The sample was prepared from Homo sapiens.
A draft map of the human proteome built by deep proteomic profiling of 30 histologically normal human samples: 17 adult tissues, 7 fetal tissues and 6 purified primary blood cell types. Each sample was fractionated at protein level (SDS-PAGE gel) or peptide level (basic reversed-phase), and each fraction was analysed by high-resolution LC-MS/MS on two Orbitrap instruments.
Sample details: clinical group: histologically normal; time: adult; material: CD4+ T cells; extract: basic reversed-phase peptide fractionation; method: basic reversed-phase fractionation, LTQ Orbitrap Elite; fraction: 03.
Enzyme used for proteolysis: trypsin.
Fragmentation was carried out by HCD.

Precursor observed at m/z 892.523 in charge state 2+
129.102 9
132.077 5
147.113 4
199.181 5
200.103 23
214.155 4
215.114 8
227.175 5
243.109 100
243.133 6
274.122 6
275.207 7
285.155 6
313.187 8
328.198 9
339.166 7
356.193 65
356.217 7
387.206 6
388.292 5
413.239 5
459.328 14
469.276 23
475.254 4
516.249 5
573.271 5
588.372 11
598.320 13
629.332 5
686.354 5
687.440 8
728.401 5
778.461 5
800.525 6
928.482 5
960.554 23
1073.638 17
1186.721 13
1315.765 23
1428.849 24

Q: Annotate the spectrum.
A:
243.109  b2
356.193  b3
1428.849  y12
469.276  b4
1315.765  y11
960.554  y8
1073.638  y9
459.328  y4
1186.721  y10
598.320  b5
588.372  y5
129.102  y1-H2O
328.198  a3
215.114  a2
687.440  y6
275.207  y2
339.166  b3-NH3
356.217  int IIE
387.206  int LLC[+57.0215]
243.133  int IE
800.525  y7
274.122  int LC[+57.0215]
388.292  y3
413.239  int IVEA
199.181  int II-CO
516.249  int ELLC[+57.0215]
227.175  int II
147.113  y1

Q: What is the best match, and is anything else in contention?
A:
- [+43.0058]-AQIIELLC[+57.0215]IVEALKK (very strong)

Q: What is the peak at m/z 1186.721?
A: The ion y10 accounts for m/z 1186.721: the last 10 residues (LLCIVEALKK), charge 1+.